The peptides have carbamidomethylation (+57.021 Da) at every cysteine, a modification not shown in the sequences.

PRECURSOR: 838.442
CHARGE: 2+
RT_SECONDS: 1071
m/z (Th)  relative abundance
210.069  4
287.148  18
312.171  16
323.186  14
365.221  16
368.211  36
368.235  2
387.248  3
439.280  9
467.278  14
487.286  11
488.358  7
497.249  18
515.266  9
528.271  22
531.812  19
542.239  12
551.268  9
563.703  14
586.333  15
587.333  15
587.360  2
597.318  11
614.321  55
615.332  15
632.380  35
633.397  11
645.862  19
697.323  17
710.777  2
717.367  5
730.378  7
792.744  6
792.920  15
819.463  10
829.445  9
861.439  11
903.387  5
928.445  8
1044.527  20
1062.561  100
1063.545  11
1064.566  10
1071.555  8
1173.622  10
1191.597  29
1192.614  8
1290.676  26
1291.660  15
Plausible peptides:
  AAGVSVEPFWPGLFAK, 90%
Backbone bonds with an ion: 5 of 15
Protein: Large ribosomal subunit protein P1 (Rplp1, P47955)
Organism: Mus musculus
Order not fixed by the main ion series: A1-S5, P8-W10, P11-L13, F14-K16
Ion assignments: 365.221 y3 | 632.380 y6 | 1062.561 y9 | 1191.597 y10 | 1290.676 y11 | 645.862 y11++ | 614.321 b7 | 1044.527 b10 | 1173.622 y10-H2O | 730.378 y13-NH3++ | 829.445 parent-H2O++

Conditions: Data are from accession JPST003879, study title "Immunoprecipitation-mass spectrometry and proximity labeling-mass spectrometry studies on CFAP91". Sample origin: Mus musculus. The sample: method: nanoLC-MS/MS, timsTOF Pro. Cleavage enzyme: trypsin.